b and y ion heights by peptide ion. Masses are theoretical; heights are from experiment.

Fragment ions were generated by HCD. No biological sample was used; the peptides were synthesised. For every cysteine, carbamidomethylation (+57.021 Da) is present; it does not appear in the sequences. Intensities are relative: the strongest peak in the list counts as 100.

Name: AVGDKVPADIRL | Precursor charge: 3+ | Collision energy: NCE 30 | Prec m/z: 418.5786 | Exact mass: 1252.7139
171.113; 13.0 <b(2)>
288.203; 6.0 <y(2)>
342.706; 9.0 <y(6)^2+>
401.287; 42.0 <y(3)>
456.287; 2.0 <y(8)^2+>
516.314; 7.0 <y(4)>
542.311; 7.0 <y(10)^2+>
570.325; 3.0 <b(6)>
587.351; 6.0 <y(5)>
591.846; 2.0 <y(11)^2+>
667.377; 2.0 <b(7)>
684.404; 100.0 <y(6)>
783.472; 10.0 <y(7)>

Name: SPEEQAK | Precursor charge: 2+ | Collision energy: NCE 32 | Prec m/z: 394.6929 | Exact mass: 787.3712
147.113; 16.0 <y(1)>
185.092; 12.0 <b(2)>
218.150; 14.0 <y(2)>
314.135; 1.0 <b(3)>
346.208; 8.0 <y(3)>
351.177; 100.0 <y(6)^2+>
475.251; 22.0 <y(4)>
604.294; 64.0 <y(5)>
701.346; 13.0 <y(6)>

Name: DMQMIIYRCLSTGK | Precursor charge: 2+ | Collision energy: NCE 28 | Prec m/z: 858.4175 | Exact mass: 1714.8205
147.113; 27.0 <y(1)>
204.134; 43.0 <y(2)>
247.075; 16.0 <b(2)>
305.182; 44.0 <y(3)>
375.133; 100.0 <b(3)>
392.214; 47.0 <y(4)>
505.298; 6.0 <y(5)>
506.174; 57.0 <b(4)>
549.292; 7.0 <y(9)^2+>
605.834; 9.0 <y(10)^2+>
619.258; 35.0 <b(5)>
665.329; 12.0 <y(6)>
671.354; 17.0 <y(11)^2+>
732.342; 8.0 <b(6)>
735.384; 44.0 <y(12)^2+>
800.904; 56.0 <y(13)^2+>
821.430; 28.0 <y(7)>
895.405; 4.0 <b(7)>
984.493; 52.0 <y(8)>
1051.506; 7.0 <b(8)>
1097.577; 61.0 <y(9)>
1210.661; 32.0 <y(10)>
1324.621; 13.0 <b(10)>
1341.702; 17.0 <y(11)>
1411.653; 7.0 <b(11)>
1512.701; 3.0 <b(12)>

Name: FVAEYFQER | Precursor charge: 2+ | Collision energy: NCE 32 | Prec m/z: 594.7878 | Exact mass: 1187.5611
175.119; 6.0 <y(1)>
247.144; 27.0 <b(2)>
304.162; 2.0 <y(2)>
318.181; 6.0 <b(3)>
432.220; 5.0 <y(3)>
447.224; 2.0 <b(4)>
579.289; 13.0 <y(4)>
742.352; 29.0 <y(5)>
871.394; 20.0 <y(6)>
942.432; 100.0 <y(7)>
1041.500; 6.0 <y(8)>